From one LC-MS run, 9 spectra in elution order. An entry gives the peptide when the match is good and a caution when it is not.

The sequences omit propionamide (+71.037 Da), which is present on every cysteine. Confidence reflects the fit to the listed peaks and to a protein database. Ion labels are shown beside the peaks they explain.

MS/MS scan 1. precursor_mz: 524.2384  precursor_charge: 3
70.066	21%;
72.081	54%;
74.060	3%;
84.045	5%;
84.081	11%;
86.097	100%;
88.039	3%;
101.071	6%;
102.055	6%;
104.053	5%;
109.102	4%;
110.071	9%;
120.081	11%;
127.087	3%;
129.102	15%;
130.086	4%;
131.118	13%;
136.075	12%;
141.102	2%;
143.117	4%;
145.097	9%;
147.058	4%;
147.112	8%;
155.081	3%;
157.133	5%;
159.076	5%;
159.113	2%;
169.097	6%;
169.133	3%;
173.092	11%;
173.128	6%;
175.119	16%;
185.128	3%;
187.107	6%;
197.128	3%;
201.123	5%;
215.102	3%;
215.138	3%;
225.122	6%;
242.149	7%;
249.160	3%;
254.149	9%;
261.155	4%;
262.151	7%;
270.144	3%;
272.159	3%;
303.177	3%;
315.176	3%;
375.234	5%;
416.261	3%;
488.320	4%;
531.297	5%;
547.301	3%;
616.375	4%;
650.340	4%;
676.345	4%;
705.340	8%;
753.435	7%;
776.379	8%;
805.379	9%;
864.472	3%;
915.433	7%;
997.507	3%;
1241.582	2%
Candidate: not identified

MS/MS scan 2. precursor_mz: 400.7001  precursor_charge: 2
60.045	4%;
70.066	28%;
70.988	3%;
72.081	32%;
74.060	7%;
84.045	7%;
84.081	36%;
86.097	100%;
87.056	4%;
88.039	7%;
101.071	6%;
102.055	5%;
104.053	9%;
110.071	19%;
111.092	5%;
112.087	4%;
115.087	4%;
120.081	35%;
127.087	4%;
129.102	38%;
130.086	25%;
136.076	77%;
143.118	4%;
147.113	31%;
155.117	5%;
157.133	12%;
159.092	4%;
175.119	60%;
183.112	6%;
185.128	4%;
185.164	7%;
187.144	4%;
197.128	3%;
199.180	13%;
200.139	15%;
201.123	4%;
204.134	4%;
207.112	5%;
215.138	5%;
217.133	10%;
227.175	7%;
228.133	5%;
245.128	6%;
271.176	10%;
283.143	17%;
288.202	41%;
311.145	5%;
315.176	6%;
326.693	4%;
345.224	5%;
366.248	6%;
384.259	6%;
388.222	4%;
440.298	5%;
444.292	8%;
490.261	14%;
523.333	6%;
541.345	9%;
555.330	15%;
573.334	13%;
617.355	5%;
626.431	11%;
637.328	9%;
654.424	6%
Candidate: no confident match

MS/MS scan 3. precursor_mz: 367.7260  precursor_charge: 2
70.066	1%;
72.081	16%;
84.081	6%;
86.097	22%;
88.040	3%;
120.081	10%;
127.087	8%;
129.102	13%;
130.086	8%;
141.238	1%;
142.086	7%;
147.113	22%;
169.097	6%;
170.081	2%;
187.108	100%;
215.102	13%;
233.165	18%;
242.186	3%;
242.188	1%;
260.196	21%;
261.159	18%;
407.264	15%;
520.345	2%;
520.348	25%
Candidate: no reliable match

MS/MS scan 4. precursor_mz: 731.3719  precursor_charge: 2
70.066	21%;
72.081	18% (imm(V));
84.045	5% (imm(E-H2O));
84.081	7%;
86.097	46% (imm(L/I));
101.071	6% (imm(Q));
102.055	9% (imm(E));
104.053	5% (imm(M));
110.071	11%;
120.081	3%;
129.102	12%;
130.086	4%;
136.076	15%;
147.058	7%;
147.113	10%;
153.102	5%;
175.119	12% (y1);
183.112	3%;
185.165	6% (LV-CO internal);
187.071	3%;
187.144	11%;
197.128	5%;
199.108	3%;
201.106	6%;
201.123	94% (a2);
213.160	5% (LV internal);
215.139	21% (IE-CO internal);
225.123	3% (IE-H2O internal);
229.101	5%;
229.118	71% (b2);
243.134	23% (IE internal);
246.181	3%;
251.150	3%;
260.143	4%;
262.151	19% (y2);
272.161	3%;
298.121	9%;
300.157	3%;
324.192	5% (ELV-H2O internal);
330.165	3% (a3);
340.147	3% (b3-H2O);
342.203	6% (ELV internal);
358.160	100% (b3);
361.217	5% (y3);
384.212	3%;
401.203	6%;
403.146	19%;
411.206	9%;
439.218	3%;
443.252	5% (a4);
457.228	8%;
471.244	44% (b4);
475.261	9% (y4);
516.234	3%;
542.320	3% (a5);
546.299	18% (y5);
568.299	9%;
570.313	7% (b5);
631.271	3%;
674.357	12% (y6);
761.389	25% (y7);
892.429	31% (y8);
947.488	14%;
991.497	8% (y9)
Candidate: DIELVMSQANVSR (confidence 99%)
Modified residues: none
Precursor mass error: -0.1 ppm

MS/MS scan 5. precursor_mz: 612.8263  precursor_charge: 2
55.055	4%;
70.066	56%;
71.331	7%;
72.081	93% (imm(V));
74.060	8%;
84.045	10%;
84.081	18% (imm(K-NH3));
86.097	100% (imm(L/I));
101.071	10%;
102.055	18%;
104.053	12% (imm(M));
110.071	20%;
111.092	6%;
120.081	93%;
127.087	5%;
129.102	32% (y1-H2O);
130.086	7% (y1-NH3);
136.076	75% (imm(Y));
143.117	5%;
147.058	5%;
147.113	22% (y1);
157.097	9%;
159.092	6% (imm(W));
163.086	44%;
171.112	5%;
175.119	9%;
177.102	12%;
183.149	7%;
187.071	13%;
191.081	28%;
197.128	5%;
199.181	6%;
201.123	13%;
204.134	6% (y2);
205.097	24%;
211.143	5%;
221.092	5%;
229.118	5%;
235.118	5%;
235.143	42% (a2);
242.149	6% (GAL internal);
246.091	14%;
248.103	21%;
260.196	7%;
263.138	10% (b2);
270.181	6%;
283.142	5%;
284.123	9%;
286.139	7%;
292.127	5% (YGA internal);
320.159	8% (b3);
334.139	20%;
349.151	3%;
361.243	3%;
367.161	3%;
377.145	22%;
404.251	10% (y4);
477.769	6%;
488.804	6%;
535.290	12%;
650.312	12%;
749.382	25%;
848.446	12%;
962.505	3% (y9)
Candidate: VYGALMWSLGK (confidence 35%)

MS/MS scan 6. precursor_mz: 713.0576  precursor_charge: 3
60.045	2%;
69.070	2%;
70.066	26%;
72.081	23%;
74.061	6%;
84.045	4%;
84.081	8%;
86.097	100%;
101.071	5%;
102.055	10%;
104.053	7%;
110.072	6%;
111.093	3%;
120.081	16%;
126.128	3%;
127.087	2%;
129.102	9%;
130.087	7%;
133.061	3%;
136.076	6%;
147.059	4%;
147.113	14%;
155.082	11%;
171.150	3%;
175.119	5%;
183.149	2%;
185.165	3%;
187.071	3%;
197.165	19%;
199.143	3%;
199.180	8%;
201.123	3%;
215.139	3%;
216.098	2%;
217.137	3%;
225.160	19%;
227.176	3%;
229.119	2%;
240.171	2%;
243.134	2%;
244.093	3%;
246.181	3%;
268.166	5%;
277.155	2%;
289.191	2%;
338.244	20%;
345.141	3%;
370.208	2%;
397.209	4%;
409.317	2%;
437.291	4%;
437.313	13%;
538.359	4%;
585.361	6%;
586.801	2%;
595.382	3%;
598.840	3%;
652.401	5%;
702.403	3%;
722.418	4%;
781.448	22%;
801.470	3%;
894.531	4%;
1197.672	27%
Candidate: no reliable match

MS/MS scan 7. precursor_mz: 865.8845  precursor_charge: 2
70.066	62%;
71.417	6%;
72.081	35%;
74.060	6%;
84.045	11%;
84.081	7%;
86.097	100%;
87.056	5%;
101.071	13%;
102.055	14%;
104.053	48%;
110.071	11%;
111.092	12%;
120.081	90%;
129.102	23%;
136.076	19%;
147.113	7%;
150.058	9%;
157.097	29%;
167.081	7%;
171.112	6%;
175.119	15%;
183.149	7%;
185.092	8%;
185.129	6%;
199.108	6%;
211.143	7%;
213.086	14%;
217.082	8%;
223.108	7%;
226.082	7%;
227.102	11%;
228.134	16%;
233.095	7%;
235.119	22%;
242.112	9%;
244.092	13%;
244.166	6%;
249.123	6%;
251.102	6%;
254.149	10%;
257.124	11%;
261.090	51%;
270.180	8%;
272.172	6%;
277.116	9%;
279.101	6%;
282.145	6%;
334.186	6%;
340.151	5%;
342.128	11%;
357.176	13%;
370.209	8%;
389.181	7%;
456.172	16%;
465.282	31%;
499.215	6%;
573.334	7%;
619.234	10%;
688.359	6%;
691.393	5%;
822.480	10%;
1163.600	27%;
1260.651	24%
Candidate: no peptide assigned

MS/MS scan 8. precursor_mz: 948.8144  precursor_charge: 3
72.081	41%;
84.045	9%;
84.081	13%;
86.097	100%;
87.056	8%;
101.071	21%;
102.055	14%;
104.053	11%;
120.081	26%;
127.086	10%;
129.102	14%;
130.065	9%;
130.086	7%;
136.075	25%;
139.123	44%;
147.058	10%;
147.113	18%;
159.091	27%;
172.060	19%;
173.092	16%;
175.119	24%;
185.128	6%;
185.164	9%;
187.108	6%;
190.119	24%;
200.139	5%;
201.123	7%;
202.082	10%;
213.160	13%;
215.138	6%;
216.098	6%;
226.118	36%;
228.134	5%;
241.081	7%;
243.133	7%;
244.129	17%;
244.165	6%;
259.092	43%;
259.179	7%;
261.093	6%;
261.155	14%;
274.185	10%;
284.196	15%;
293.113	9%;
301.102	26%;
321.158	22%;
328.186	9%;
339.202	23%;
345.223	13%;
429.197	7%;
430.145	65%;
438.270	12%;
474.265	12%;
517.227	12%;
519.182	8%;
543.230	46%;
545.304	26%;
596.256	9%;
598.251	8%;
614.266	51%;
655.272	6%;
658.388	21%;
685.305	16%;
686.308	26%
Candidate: not identified

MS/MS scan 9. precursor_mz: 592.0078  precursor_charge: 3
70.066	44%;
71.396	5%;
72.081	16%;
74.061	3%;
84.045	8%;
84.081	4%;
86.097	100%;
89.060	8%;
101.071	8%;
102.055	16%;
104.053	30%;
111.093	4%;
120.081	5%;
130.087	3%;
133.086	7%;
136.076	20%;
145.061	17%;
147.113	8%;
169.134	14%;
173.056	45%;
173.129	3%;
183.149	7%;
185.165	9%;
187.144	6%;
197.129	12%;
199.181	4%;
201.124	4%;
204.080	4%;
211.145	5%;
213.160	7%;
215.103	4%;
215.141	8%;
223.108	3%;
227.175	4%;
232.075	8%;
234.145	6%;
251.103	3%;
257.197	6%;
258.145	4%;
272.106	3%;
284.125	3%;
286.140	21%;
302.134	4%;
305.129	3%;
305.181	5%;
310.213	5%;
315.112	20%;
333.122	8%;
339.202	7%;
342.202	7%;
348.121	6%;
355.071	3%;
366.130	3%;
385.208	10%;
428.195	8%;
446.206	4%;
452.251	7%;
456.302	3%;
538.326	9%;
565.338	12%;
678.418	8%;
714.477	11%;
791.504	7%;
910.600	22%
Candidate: unidentified

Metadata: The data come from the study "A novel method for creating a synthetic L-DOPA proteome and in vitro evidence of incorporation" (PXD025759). Species of origin: Homo sapiens. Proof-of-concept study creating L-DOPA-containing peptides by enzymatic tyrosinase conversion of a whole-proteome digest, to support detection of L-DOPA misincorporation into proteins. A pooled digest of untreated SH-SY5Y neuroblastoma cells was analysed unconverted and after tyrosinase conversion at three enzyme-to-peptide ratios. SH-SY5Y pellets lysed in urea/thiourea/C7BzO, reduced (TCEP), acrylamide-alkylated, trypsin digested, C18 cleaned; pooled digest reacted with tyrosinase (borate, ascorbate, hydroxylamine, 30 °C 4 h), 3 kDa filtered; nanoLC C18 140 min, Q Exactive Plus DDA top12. Experimental condition: strain: SH-SY5Y; material: cell lysate tryptic digest (pooled, untreated cells); treatment: none (unconverted control digest); dose: none. The digestion used trypsin.